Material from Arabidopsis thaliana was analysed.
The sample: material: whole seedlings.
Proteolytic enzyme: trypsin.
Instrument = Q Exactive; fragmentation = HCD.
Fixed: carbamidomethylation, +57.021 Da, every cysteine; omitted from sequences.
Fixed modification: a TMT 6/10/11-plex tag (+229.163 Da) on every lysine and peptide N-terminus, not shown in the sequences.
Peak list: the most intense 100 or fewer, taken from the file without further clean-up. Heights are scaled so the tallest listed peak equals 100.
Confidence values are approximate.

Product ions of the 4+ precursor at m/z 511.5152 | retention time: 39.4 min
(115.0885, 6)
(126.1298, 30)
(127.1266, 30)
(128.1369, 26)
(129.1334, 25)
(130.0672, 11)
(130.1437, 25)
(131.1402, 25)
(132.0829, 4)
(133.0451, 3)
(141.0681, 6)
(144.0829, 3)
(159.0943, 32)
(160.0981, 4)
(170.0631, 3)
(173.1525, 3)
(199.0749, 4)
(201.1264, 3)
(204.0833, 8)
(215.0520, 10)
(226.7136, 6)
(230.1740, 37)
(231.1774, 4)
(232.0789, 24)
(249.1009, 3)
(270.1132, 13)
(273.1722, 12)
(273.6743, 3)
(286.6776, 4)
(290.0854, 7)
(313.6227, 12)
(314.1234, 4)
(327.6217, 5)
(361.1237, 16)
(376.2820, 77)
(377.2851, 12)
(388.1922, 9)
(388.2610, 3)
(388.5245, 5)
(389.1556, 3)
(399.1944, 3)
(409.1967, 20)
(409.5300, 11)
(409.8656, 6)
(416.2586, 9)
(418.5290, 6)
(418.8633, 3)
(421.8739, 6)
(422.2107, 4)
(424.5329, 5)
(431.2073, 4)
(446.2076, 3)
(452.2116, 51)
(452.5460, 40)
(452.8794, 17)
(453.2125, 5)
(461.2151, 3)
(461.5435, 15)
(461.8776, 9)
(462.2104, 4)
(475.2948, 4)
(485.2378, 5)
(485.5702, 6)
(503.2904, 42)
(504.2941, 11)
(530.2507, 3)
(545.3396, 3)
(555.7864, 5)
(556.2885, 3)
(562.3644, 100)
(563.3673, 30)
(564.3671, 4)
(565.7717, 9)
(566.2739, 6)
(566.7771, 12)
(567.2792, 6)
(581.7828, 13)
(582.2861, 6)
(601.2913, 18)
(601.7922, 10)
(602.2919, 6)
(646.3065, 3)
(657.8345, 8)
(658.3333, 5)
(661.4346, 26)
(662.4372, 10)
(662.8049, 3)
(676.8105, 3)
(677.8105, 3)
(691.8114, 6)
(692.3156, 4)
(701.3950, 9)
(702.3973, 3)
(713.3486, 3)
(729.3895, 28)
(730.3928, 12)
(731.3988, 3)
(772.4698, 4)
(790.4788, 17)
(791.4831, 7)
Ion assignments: y1+ +K = 376.2820, y2+ +W = 562.3644, y3+ +V = 661.4346, y6++ +ACE(+37.95) = 530.2507, y7++ +A = 565.7717, y8++ +A = 601.2913, y9++ +L = 657.8345, b1+ +W = 416.2586, b2+ +S = 503.2904, b4+ +PE = 729.3895, y2-NH3+ = 545.3396, y2-NH3++ = 273.1722, y10-H2O++ = 713.3486, a1+ = 388.2610, a2+ = 475.2948, a4+ = 701.3950, int(AC-CO) = 204.0833, int(AC) = 232.0789, imm C(cam) = 133.0451, imm W = 159.0943, whole tag = 230.1740, reporter = 126.1298, reporter = 127.1266, reporter = 128.1369, reporter = 129.1334, reporter = 130.1437, reporter = 131.1402, imm W isotope = 160.0981, whole tag isotope = 231.1774, y2-NH3++ isotope = 273.6743, y1+ isotope = 377.2851, b2+ isotope = 504.2941, y2+ isotope = 563.3673, y2+ 2nd isotope = 564.3671, y7++ isotope = 566.2739, y8++ isotope = 601.7922, y8++ 2nd isotope = 602.2919, y9++ isotope = 658.3333, y3+ isotope = 662.4372, a4+ isotope = 702.3973, b4+ isotope = 730.3928, b4+ 2nd isotope = 731.3988
Candidate peptides:
1) WSPELAAACEVWK with a calcium ion in place of two protons (+37.947 Da); the site is not settled (prob. 0.90)
Organism: Arabidopsis thaliana